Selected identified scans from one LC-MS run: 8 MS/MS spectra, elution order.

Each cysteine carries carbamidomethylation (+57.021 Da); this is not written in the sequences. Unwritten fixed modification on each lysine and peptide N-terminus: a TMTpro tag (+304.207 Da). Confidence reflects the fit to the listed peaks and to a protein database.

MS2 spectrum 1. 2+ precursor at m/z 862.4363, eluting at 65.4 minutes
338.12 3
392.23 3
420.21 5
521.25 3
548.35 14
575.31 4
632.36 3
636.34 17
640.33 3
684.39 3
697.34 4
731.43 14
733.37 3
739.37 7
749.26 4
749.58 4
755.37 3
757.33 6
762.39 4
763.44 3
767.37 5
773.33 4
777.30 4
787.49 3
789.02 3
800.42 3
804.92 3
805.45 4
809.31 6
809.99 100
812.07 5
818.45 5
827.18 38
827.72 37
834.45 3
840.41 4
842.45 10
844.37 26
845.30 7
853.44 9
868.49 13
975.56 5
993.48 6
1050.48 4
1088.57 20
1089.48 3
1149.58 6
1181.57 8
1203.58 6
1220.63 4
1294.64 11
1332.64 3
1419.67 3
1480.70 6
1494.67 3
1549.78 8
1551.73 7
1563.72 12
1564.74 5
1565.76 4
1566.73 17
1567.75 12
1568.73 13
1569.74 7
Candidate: SEDIDEGVASLER (99%)
Modified residues: only the fixed ones; Intensity explained: 21%; Bonds covered: 8 of 12; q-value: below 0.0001
Identified fragments: 392.23 is b1, 521.25 is b2, 575.31 is y5, 636.34 is b3, 731.43 is y7 or b4-H2O, 842.45 is y8-H2O, 853.44 is parent-H2O^2+, 993.48 is b6, 1050.48 is b7, 1088.57 is y10, 1089.48 is y10 isotope, 1149.58 is b8, 1203.58 is y11, 1220.63 is b9, 1332.64 is y12, 1549.78 is b12

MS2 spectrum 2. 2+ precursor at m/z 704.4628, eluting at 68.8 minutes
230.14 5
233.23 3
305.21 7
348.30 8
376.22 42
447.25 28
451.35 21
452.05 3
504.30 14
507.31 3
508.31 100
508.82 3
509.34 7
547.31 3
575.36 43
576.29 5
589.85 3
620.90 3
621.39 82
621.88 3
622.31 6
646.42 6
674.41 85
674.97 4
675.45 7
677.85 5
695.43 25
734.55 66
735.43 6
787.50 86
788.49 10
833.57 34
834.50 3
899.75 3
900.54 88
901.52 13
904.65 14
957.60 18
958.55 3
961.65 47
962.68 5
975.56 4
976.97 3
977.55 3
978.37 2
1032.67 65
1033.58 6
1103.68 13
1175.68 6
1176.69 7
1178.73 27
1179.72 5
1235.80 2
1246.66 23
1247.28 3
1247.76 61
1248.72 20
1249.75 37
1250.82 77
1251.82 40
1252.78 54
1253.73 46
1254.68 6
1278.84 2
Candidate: AAGAVILGK (95%)
Modified residues: only the fixed ones; Intensity explained: 65%; Bonds covered: 8 of 8
Identified fragments: 348.30 is a1, 376.22 is b1, 447.25 is b2, 451.35 is y1, 504.30 is b3, 508.31 is y2, 547.31 is a4, 575.36 is b4, 576.29 is b4 isotope, 621.39 is y3, 646.42 is a5, 674.41 is b5, 695.43 is parent-H2O^2+, 734.55 is y4, 735.43 is y4 isotope, 787.50 is b6, 788.49 is b6 isotope, 833.57 is y5, 834.50 is y5 isotope, 900.54 is b7, 901.52 is b7 isotope, 904.65 is y6, 957.60 is b8, 958.55 is b8 isotope, 961.65 is y7, 962.68 is y7 isotope, 1032.67 is y8, 1033.58 is y8 isotope

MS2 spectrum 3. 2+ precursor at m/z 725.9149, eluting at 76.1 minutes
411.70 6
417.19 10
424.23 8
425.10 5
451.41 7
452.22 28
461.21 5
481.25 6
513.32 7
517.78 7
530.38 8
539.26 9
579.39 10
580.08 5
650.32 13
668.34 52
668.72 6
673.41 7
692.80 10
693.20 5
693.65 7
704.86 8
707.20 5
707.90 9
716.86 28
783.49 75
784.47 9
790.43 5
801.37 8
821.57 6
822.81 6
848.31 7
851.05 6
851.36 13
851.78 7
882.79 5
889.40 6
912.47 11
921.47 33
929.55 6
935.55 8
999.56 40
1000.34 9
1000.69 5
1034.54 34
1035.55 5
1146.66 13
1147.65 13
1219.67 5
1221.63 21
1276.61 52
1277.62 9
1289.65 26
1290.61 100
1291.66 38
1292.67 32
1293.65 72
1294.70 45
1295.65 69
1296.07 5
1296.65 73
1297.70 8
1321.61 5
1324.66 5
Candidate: FSEGPVLLER (99%)
Modified residues: only the fixed ones; Intensity explained: 38%; Bonds covered: 7 of 9; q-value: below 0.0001
Identified fragments: 417.19 is y3, 424.23 is a1, 452.22 is b1, 513.32 is y4-NH3, 530.38 is y4, 539.26 is b2, 650.32 is b3-H2O, 668.34 is b3, 716.86 is parent-H2O^2+, 783.49 is y7, 784.47 is y7 isotope, 912.47 is y8, 921.47 is b6, 999.56 is y9, 1034.54 is b7, 1035.55 is b7 isotope, 1147.65 is b8, 1276.61 is b9, 1277.62 is b9 isotope

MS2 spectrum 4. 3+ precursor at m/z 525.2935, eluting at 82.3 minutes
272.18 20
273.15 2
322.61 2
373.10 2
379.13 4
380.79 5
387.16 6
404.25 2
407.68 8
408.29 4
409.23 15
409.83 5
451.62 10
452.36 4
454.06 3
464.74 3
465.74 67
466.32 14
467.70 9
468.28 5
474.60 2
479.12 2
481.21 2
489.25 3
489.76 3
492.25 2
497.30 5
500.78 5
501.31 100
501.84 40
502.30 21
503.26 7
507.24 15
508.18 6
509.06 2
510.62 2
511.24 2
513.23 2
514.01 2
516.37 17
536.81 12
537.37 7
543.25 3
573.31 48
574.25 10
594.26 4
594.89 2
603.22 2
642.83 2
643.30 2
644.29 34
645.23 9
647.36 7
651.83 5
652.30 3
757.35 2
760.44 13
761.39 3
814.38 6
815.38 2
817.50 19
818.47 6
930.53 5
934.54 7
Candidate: VWGIGLAADDPR (99%)
Modified residues: only the fixed ones; Intensity explained: 62%; Bonds covered: 9 of 11; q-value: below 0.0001
Identified fragments: 272.18 is y2, 387.16 is y3, 404.25 is b1, 407.68 is y8^2+, 409.23 is b5^2+, 465.74 is b6^2+, 501.31 is b7^2+, 536.81 is b8^2+, 573.31 is y5, 574.25 is y5 isotope, 644.29 is y6, 645.23 is y6 isotope, 647.36 is b3, 651.83 is b10^2+, 757.35 is y7, 760.44 is b4, 761.39 is b4 isotope, 814.38 is y8, 815.38 is y8 isotope, 817.50 is b5, 818.47 is b5 isotope, 930.53 is b6

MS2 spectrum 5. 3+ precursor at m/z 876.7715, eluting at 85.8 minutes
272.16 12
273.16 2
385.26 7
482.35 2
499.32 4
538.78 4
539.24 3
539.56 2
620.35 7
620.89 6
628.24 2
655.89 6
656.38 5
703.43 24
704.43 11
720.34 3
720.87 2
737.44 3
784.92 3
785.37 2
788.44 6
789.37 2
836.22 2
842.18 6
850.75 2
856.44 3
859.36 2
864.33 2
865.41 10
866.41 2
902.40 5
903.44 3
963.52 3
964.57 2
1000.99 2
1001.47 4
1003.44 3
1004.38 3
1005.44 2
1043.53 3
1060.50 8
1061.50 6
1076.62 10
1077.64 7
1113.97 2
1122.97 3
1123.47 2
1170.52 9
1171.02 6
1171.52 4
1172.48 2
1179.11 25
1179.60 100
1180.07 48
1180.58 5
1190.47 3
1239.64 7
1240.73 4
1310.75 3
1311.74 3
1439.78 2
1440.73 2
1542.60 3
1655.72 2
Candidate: LDAVPYLYAEEGTNCENLPR (99%)
Modified residues: only the fixed ones; Intensity explained: 39%; Bonds covered: 13 of 19; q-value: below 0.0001
Identified fragments: 272.16 is y2, 385.26 is y3, 499.32 is y4, 628.24 is y5, 703.43 is b4, 704.43 is b4 isotope, 720.34 is b10^2+, 784.92 is b11^2+, 788.44 is y6, 789.37 is y6 isotope, 902.40 is y7, 903.44 is y7 isotope, 1000.99 is b15^2+, 1003.44 is y8, 1043.53 is y9-NH3, 1060.50 is y9, 1061.50 is y9 isotope, 1076.62 is b7, 1077.64 is b7 isotope, 1170.52 is b18-H2O^2+ or b18-NH3^2+, 1179.11 is b18^2+, 1239.64 is b8, 1240.73 is b8 isotope, 1310.75 is b9, 1311.74 is b9 isotope, 1439.78 is b10

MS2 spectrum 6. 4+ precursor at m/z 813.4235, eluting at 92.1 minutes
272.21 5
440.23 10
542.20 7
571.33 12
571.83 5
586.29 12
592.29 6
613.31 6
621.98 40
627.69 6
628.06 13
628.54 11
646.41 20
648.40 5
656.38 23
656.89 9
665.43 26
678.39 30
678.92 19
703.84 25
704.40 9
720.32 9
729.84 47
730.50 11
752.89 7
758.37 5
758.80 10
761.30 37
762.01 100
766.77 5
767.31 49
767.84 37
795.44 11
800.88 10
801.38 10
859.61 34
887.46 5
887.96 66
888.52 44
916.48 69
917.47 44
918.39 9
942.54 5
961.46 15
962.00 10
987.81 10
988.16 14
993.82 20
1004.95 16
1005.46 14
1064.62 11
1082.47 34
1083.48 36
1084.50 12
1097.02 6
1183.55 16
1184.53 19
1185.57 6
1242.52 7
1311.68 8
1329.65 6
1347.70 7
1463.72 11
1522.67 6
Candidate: LTEFFNDASFGVPDDQVASTTKPR (99%)
Modified residues: only the fixed ones; Intensity explained: 31%; Bonds covered: 14 of 23; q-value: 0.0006
Identified fragments: 272.21 is y2, 592.29 is y14^3+, 621.98 is b8^2+, 646.41 is y9^2+, 648.40 is b3, 665.43 is b9^2+, 703.84 is y10^2+, 704.40 is y3, 761.30 is y11^2+, 795.44 is b4, 859.61 is y13^2+, 887.96 is y14^2+, 942.54 is b5, 961.46 is y15^2+, 993.82 is y6, 1004.95 is y16^2+, 1064.62 is y7, 1242.52 is b8, 1311.68 is b9-H2O, 1329.65 is b9

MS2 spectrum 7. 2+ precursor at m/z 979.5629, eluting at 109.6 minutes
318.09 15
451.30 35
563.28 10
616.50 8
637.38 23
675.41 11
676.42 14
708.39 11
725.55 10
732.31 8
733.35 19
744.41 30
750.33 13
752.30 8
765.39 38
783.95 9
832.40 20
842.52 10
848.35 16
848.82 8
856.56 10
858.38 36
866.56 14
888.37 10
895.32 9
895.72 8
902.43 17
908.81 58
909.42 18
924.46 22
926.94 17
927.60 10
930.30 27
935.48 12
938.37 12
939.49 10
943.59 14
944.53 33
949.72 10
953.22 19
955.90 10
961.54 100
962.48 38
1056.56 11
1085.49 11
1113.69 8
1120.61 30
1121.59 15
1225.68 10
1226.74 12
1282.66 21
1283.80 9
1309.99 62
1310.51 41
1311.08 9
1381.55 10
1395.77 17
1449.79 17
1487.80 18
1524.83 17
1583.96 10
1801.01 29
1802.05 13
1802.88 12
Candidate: EELGPLLGIIEDTVR (90%)
Modified residues: only the fixed ones; Intensity explained: 16%; Bonds covered: 9 of 14; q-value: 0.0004
Identified fragments: 563.28 is b2, 676.42 is b3, 732.31 is y6, 733.35 is b4, 902.43 is y8, 943.59 is b6, 1056.56 is b7, 1113.69 is b8, 1225.68 is y11, 1226.74 is b9, 1282.66 is y12, 1283.80 is y12 isotope, 1395.77 is y13, 1524.83 is y14, 1583.96 is b12

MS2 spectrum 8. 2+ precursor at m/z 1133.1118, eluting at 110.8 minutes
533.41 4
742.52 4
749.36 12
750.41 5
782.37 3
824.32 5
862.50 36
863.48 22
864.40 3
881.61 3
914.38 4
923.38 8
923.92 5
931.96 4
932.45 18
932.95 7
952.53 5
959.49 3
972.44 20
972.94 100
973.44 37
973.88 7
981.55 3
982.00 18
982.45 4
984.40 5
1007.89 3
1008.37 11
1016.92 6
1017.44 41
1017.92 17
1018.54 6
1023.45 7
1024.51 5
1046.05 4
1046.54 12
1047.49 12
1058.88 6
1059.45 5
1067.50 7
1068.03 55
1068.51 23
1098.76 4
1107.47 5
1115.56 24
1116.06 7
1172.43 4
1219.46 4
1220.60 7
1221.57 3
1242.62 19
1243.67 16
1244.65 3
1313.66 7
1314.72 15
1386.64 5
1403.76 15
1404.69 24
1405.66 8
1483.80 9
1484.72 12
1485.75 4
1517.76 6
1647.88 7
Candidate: DLTDLPSPVAGLYDTVATL (90%)
Modified residues: only the fixed ones; Intensity explained: 26%; Bonds covered: 8 of 18; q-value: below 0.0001
Identified fragments: 533.41 is b2, 749.36 is b4, 750.41 is b4 isotope, 782.37 is y7, 862.50 is b5, 863.48 is b5 isotope, 952.53 is y9, 959.49 is b6, 1023.45 is y10, 1024.51 is y10 isotope, 1046.54 is b7, 1115.56 is a8, 1242.62 is b9, 1243.67 is b9 isotope, 1313.66 is b10, 1403.76 is y14, 1483.80 is b12

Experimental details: Sampled organism(s): Streptomyces formicae. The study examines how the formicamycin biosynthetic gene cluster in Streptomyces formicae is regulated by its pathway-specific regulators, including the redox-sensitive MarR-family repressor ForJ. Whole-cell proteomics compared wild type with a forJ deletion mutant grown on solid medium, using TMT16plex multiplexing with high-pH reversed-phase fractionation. Sample conditions: material: whole-cell biomass; medium: SFM agar; time: 5 days growth. For digestion, trypsin was used. Instrument: Orbitrap Eclipse (fragmentation by CID). Low-resolution MS/MS; allow 0.5 m/z on fragment masses.